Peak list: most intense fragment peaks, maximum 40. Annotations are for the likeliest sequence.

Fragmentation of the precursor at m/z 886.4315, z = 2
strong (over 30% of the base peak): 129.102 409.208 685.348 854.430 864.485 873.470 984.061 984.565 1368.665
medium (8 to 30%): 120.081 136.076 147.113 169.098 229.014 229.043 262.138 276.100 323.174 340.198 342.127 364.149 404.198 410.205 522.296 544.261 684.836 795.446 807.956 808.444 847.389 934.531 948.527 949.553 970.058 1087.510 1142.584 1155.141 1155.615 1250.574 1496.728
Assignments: 1368.665 is y12; 854.430 is p-CH4SO++; 129.102 is y1-H2O; 409.208 is y3; 685.348 is y5; 262.138 is y2; 1496.728 is y14; 147.113 is y1; 340.198 is b4-CH4SO; 136.076 is Y immonium; 522.296 is y4; 1250.574 is b12; 1142.584 is y10; 1087.510 is b11; 364.149 is internal AEY; 544.261 is b11++; 684.836 is y12++; 404.198 is b4; 276.100 is internal M(ox)GA; 120.081 is F immonium
Call: KM(ox)GAPESGLAEYLFDK [99%]
PTMs: oxidation on M2
Molecular formula: C79H122N18O26S
Theoretical neutral mass: 1770.8498 Da
Mass error: -0.8 ppm
Matched intensity: 57%
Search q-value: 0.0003
Species: Homo sapiens
Measured neutral mass: 1770.848 Da
Order not fixed by the main ion series: K1-M2, G3-A4, P5-E6, S7-E11

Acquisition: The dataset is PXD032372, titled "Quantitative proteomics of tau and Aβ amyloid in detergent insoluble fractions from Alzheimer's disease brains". The origin of the sample is Homo sapiens. Experimental condition: material: frontal cortex; clinical group: Alzheimer's disease. Peptides were produced with trypsin as the protease. MS2 spectra: HCD, acquired on Orbitrap Eclipse.